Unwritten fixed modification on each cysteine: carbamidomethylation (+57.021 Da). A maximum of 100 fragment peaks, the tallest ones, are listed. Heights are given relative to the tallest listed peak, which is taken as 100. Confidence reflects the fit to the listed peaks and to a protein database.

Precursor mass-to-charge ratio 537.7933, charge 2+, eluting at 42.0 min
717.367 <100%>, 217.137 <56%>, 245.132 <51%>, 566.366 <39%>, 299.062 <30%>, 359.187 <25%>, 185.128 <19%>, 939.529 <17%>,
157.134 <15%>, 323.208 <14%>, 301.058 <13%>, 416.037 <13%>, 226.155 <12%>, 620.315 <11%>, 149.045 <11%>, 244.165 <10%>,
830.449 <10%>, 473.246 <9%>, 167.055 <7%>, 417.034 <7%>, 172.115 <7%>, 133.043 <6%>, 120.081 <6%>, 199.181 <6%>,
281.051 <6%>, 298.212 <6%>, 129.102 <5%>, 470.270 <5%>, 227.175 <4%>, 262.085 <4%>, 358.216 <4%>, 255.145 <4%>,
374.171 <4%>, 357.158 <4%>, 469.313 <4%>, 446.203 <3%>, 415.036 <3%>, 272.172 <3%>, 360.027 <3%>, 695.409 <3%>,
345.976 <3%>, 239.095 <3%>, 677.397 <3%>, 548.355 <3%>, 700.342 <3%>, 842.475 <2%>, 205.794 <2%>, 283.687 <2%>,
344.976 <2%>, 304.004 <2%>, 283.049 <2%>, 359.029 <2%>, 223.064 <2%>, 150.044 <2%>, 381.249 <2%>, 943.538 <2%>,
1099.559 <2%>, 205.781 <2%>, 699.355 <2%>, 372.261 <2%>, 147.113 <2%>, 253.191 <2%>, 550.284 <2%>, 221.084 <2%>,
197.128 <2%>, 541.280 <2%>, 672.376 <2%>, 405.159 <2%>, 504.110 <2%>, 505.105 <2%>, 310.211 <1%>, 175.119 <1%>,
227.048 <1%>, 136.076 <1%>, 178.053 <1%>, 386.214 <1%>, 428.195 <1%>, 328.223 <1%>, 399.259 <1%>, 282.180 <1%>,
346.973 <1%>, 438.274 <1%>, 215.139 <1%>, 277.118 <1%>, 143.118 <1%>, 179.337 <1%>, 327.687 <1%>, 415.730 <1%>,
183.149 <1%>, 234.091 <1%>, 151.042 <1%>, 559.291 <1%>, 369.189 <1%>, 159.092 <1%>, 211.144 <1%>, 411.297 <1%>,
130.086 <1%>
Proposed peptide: MLIPFSNPR [secure, 99%]
Modifications: none; Chemical formula: C49H79N13O12S; Calculated monoisotopic mass: 1073.5692 Da; Precursor mass error: +2.7 ppm; Intensity explained: 47%; Source protein: NACHT, LRR and PYD domains-containing protein 2 (NLRP2, Q9NX02); Neutral mass: 1073.572 Da; Residues whose order the peaks leave open: none
Matched peaks: y1 (175.119), y2 (272.172), y3 (386.214), y4 (473.246), y5 (620.315), y6 (717.367), y6^2 (359.187), y7 (830.449), y7^2 (415.730), y8 (943.538), b2 (245.132), b3 (358.216), y2-17 (255.145), y3-17 (369.189), y6-18 (699.355), y6-17 (700.342), a2 (217.137), internal IP-28 (183.149), internal LI-28 (199.181), internal IP (211.144), internal LI (227.175), internal PFSN (446.203), imm. F (120.081)

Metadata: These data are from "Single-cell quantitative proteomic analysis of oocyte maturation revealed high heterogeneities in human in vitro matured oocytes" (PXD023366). This one is from Homo sapiens. Recorded for this sample: material: oocyte (single cell); time: germinal vesicle stage; treatment: none (immature). Protein digestion was performed with trypsin. Recorded with HCD fragmentation (instrument: Q Exactive HF).